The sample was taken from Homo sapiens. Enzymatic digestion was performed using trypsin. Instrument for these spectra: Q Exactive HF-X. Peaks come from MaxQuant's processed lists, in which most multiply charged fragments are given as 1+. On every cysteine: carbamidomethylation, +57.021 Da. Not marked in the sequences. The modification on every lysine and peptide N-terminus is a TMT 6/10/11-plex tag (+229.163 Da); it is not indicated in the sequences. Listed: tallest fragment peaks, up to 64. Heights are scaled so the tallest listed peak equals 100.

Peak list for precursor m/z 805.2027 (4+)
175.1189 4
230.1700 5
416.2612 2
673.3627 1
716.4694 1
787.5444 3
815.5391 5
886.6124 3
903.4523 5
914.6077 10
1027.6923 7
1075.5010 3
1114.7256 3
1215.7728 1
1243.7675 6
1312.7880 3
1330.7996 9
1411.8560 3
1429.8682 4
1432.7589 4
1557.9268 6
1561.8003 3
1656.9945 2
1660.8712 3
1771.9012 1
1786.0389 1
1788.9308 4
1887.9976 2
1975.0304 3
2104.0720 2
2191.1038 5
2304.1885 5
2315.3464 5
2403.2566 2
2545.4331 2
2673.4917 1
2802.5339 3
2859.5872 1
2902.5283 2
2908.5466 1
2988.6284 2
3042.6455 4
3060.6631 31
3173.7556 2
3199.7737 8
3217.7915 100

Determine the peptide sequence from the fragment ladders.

A precursor at m/z 805.2027 with charge 4+ means a neutral mass of 3216.782 Da.

The y series is read from the C-terminus and starts from water plus a proton (19.018):
y1 175.1189: +156.1011 = R
y3 416.2612: +241.1423 = a gap that could be L/I + Q
y5 673.3627: +257.1015 = a gap that could be A + W, or C(+57.02) + P, or E + Q
y7 903.4523: +230.0896 = a gap that could be E + T, or M + V
y9 1075.5010: +172.0487 = a gap that could be D + G
y10 1432.7589: +357.2579 = K(+229.16)
y11 1561.8003: +129.0414 = E
y12 1660.8712: +99.0709 = V
y13 1788.9308: +128.0596 = Q
y14 1887.9976: +99.0668 = V
y15 1975.0304: +87.0328 = S
y16 2104.0720: +129.0416 = E
y17 2191.1038: +87.0318 = S
y18 2304.1885: +113.0847 = L/I
y19 2403.2566: +99.0681 = V
y21 2859.5872: +456.3306 = a gap that could be K(+229.16) + V
From the end of the y ladder to the whole peptide (MH+): 358.20 = E with the terminal +229.16

Series: b; read from: N-terminus; start: a proton (1.007):
b2 716.4694: +715.4621 = a gap that could be E + K(+229.16), after taking off the terminal +229.16
b3 815.5391: +99.0697 = V
b4 914.6077: +99.0686 = V
b5 1027.6923: +113.0846 = L/I
b6 1114.7256: +87.0333 = S
b7 1243.7675: +129.0419 = E
b8 1330.7996: +87.0321 = S
b9 1429.8682: +99.0686 = V
b10 1557.9268: +128.0586 = Q
b11 1656.9945: +99.0677 = V
b12 1786.0389: +129.0444 = E
b(n) 2315.3464: +529.3075 = a gap, not read here
b(n) 2545.4331: +230.0867 = a gap that could be E + T
b(n) 2673.4917: +128.0586 = Q
b(n) 2802.5339: +129.0422 = E
What is left from the last b ion to MH+ less water: 397.24 = a gap, not read here

Given the precursor mass, the b ion at 716.4694 and the y ion at 2859.5872 break bonds that are 357.26 apart: K(+229.16)

These steps get as far as EKVVLSESVQVEK[172.0487][230.0867]QE[241.1423]R, leaving the gaps open. I and L are not distinguished.

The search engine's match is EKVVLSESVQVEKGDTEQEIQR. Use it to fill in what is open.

172.0487: GD, 172.048 by calculation
230.0867: TE, 230.090 by calculation
241.1423: IQ, 241.143 by calculation
Peptide mass: 3216.781 Da (calculated).

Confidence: 0.99
Fragment annotation: [(175.1189, "y1"), (230.1700, "tag ion"), (416.2612, "y3"), (673.3627, "y5"), (716.4694, "b2"), (787.5444, "a3"), (815.5391, "b3"), (886.6124, "a4"), (903.4523, "y7"), (914.6077, "b4"), (1027.6923, "b5"), (1075.5010, "y9"), (1114.7256, "b6"), (1215.7728, "a7"), (1243.7675, "b7"), (1312.7880, "b8-H2O"), (1330.7996, "b8"), (1411.8560, "b9-H2O"), (1429.8682, "b9"), (1432.7589, "y10"), (1557.9268, "b10"), (1561.8003, "y11"), (1656.9945, "b11"), (1660.8712, "y12"), (1771.9012, "y13-NH3"), (1786.0389, "b12"), (1788.9308, "y13"), (1887.9976, "y14"), (1975.0304, "y15"), (2104.0720, "y16"), (2191.1038, "y17"), (2304.1885, "y18"), (2315.3464, "b15"), (2403.2566, "y19"), (2545.4331, "b17"), (2673.4917, "b18"), (2802.5339, "b19"), (2859.5872, "y21"), (3217.7915, "parent")]